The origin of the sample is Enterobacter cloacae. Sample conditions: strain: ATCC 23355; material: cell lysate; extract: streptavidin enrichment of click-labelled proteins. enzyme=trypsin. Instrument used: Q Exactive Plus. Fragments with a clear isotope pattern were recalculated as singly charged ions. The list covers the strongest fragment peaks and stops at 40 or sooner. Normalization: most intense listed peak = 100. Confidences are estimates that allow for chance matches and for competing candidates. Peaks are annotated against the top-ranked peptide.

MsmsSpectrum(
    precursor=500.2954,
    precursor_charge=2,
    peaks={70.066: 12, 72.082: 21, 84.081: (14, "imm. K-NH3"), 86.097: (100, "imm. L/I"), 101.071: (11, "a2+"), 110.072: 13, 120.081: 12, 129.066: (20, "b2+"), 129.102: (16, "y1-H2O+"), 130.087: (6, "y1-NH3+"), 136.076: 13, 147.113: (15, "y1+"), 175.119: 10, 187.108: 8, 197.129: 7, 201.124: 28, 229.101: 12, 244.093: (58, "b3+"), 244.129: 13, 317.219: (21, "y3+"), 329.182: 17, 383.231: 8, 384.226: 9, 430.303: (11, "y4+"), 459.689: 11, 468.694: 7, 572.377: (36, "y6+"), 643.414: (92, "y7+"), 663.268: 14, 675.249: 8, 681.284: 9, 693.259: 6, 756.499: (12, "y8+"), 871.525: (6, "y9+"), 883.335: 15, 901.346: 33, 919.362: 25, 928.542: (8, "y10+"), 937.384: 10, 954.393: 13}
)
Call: AGDIAAAIGLK - 99%
PTMs: none
Formula: C44H78N12O14
Share of listed intensity explained: 56%
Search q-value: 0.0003
Precursor neutral mass: 998.576 Da
Residues whose order the peaks leave open: G9-L10